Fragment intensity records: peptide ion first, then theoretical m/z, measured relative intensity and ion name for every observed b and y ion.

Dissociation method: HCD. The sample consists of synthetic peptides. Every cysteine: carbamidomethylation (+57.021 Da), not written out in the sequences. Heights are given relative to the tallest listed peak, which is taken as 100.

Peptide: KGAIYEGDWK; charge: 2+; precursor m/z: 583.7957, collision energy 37
147.113	65	y1
186.124	9	b2
257.161	16	b3
333.192	100	y2
370.245	22	b4
448.219	7	y3
505.241	26	y4
533.308	10	b5
634.283	21	y5
662.351	12	b6
797.346	36	y6
834.399	36	b8
910.430	12	y7
981.468	7	y8
1020.479	5	b9
1038.489	33	y9

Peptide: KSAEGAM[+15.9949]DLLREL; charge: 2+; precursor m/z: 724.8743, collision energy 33
132.102	19	y1
216.134	38	b2
287.171	19	b3
416.214	24	b4
417.246	35	y3
453.242	5	y7²⁺
473.235	8	b5
530.330	35	y4
544.273	14	b6
594.806	19	b11²⁺
643.414	100	y5
659.327	16	b12²⁺
758.441	35	y6
806.335	14	b8
905.476	22	y7
919.419	5	b9
976.513	16	y8
1032.503	3	b10
1033.535	59	y9
1162.577	24	y10
1233.614	32	y11
1320.646	46	y12

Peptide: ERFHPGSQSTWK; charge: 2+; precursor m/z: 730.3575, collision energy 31
147.113	27	y1
286.151	7	b2
333.192	40	y2
434.240	13	y3
470.225	7	b8²⁺
513.741	13	b9²⁺
514.251	7	y9²⁺
521.272	13	y4
564.265	13	b10²⁺
570.278	100	b4
657.305	20	b11²⁺
665.836	20	y11²⁺
667.331	7	b5
793.384	13	y7
890.437	67	y8
939.443	13	b8
1127.523	20	b10
1313.602	13	b11

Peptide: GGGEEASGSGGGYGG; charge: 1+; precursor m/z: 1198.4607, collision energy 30
296.124	32	y3
430.157	32	b5
467.188	25	y6
501.194	38	b6
554.221	40	y7
588.226	36	b7
611.242	100	y8
698.274	93	y9
769.311	51	y10
789.301	34	b10

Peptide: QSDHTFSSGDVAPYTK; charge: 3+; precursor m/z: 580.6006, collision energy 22
147.113	4	y1
248.160	6	y2
254.642	10	y4²⁺
290.160	8	y5²⁺
339.695	6	y6²⁺
397.208	3	y7²⁺
402.170	6	b7²⁺
411.224	3	y3
425.719	3	y8²⁺
469.235	8	y9²⁺
508.277	70	y4
531.710	32	b10²⁺
579.314	100	y5
581.244	33	b11²⁺
616.763	10	b12²⁺
678.382	32	y6
716.300	7	b6
793.409	19	y7
803.332	11	b7
850.430	20	y8
890.364	6	b8
937.463	10	y9
947.385	4	b9
1024.495	5	y10
1062.412	30	b10
1161.481	5	b11
1232.518	4	b12

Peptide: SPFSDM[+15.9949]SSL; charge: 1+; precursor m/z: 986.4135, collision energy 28
185.092	27	b2
306.166	7	y3
332.160	48	b3
419.193	35	b4
453.201	27	y4
534.219	100	b5
568.228	16	y5
655.260	36	y6
681.255	82	b6
768.287	69	b7
802.329	22	y7
855.319	42	b8
899.382	42	y8

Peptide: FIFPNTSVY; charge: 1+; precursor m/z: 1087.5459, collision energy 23
261.160	2	b2
408.228	2	b3
505.281	1	b4
619.324	3	b5
680.325	100	y6
720.372	14	b6
807.404	12	b7
827.393	46	y7
906.472	36	b8

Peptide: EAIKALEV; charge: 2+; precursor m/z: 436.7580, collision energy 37
118.086	100	y1
201.087	18	b2
247.129	5	y2
314.171	10	b3
442.266	20	b4
513.303	8	b5
559.345	12	y5
626.387	5	b6
672.429	3	y6

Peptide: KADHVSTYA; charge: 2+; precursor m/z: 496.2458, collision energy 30
200.139	4	b2
253.118	100	y2
276.150	10	b5²⁺
315.166	3	b3
319.666	19	b6²⁺
354.166	7	y3
370.190	41	b7²⁺
441.198	4	y4
451.722	42	b8²⁺
452.225	44	b4
551.294	42	b5
638.326	25	b6
677.325	5	y6
739.373	93	b7
863.389	9	y8
902.437	18	b8

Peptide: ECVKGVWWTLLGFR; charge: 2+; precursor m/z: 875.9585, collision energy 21
175.119	12	y1
290.081	12	b2
379.209	12	y3
389.149	38	b3
517.244	12	b4
673.334	62	b6
681.888	44	y11²⁺
706.425	25	y6
731.422	31	y12²⁺
811.437	31	y13²⁺
859.413	12	b7
892.504	44	y7
1045.492	12	b8
1078.583	69	y8
1177.652	12	y9
1234.673	100	y10
1362.768	12	y11

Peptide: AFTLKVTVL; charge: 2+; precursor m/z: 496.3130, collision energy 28
132.102	97	y1
219.113	56	b2
231.170	23	y2
320.160	20	b3
332.218	1	y3
381.231	2	b7²⁺
431.286	4	y4
433.245	6	b4
460.794	2	y8²⁺
559.381	30	y5
561.340	5	b5
660.408	18	b6
672.465	30	y6
761.456	54	b7
773.513	100	y7
860.524	37	b8
920.582	3	y8

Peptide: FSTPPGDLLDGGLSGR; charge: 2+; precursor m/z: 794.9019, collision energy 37
175.119	6	y1
232.140	4	y2
235.108	4	b2
319.172	5	y3
432.257	2	y4
489.278	5	y5
546.299	79	y6
578.801	38	y12²⁺
627.328	100	y13²⁺
661.326	36	y7
774.410	29	y8
887.495	31	y9
1002.521	10	y10
1059.543	29	y11
1156.596	61	y12
1253.648	17	y13

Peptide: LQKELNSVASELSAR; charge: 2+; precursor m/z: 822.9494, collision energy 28
175.119	4	y1
242.150	36	b2
246.156	3	y2
333.188	8	y3
370.245	8	b3
446.272	8	y4
499.287	31	b4
575.315	6	y5
612.372	17	b5
662.347	15	y6
702.378	100	y13²⁺
726.414	9	b6
733.384	38	y7
766.407	13	y14²⁺
813.446	5	b7
832.452	19	y8
912.515	7	b8
919.484	31	y9
983.552	3	b9
1033.527	48	y10
1070.584	1	b10
1146.611	42	y11
1199.627	3	b11
1275.654	47	y12
1312.711	3	b12
1403.749	26	y13

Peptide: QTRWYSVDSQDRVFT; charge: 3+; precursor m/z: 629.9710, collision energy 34
120.066	53	y1
230.114	65	b2
267.134	25	y2
366.202	42	y3
368.182	4	b5²⁺
386.215	28	b3
411.698	10	b6²⁺
518.746	3	b8²⁺
522.303	33	y4
572.294	20	b4
637.330	57	y5
735.357	26	b5
761.855	77	b12²⁺
765.389	52	y6
811.390	20	b13²⁺
822.389	65	b6
829.900	5	y13²⁺
852.421	83	y7
880.424	11	y14²⁺
884.924	13	b14²⁺
921.458	16	b7
967.448	100	y8
1036.485	31	b8
1066.516	92	y9
1123.517	4	b9
1153.548	31	y10
1316.612	16	y11
1366.602	4	b11
1502.691	94	y12
1658.792	15	y13